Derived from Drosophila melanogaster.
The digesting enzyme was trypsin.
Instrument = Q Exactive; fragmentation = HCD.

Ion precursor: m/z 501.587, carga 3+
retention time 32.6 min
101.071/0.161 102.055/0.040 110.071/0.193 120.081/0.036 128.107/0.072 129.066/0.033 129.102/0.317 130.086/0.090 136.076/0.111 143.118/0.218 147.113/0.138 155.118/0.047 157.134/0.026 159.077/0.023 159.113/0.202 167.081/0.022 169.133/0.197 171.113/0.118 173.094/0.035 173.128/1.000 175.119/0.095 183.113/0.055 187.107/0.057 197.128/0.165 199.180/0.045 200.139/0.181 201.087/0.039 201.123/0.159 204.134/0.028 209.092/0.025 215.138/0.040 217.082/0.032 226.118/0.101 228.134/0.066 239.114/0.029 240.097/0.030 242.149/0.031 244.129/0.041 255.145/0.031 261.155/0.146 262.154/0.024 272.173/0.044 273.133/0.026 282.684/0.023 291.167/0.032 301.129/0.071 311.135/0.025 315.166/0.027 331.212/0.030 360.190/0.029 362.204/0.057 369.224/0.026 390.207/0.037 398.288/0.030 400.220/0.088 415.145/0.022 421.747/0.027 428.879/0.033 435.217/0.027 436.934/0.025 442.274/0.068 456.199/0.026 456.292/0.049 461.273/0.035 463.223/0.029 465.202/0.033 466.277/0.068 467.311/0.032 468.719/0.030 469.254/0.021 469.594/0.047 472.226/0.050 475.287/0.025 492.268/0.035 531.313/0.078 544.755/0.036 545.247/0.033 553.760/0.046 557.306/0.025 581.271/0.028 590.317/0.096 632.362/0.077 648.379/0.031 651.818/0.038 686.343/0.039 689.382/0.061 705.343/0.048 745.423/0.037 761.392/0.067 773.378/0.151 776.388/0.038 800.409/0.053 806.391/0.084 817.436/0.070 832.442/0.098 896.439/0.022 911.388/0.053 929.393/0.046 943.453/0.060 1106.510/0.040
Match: TVPVYHTDESINK (confidence 0.99)
Formula: C66H103N17O23 | Calculated monoisotopic mass: 1501.7413 Da | Share of listed intensity explained: 41% | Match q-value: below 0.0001 | Protein's organism: Drosophila melanogaster | Neutral mass: 1501.739 Da | Order not shown by the fragments: T1-V2, P3-V4, S10-I11
Ions assigned: 147.113 [y1]; 261.155 [y2]; 461.273 [y4]; 590.317 [y5]; 705.343 [y6]; 806.391 [y7]; 943.453 [y8]; 472.226 [y8²⁺]; 1106.510 [y9]; 553.760 [y9²⁺]; 651.818 [y11²⁺]; 201.123 [b2]; 129.102 [y1-H2O]; 130.086 [y1-NH3]; 244.129 [y2-NH3]; 463.223 [y8-H2O²⁺]; 544.755 [y9-H2O²⁺]; 545.247 [y9-NH3²⁺]; 183.113 [b2-H2O]; 173.128 [a2]; 315.166 [internal SIN]; 360.190 [internal PVY]; 102.055 [immonium E]; 110.071 [immonium H]; 136.076 [immonium Y]